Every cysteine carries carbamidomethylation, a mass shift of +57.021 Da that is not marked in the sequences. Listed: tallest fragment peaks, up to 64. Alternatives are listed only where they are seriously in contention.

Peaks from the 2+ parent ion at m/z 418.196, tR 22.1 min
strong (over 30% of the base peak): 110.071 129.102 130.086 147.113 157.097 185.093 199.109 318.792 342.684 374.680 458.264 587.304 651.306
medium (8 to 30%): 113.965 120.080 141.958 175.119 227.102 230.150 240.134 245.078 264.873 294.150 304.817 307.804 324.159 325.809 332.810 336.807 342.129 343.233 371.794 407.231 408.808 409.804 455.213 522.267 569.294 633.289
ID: SPEDLM[Oxidation]K (very high, 99%)
PTMs: oxidation on M6 | Elemental formula: C34H58N8O14S | Calculated mass: 834.3793 Da | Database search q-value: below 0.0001 | Taxon: Oryctolagus cuniculus | Neutral mass: 834.377 Da
Annotation: 147.113 is y1, 294.150 is y2, 407.231 is y3, 522.267 is y4, 651.306 is y5, 374.680 is y6++, 185.093 is b2, 129.102 is y1-H2O, 130.086 is y1-NH3, 230.150 is y2-CH4SO, 343.233 is y3-CH4SO, 458.264 is y4-CH4SO, 587.304 is y5-CH4SO, 633.289 is y5-H2O, 342.684 is y6-CH4SO++, 157.097 is a2, 342.129 is int(PED), 455.213 is int(PEDL)

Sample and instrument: Source species: Oryctolagus cuniculus. Experimental condition: material: brain-derived extracellular vesicles. The digestion used trypsin. Acquisition instrument: Orbitrap Exploris 240.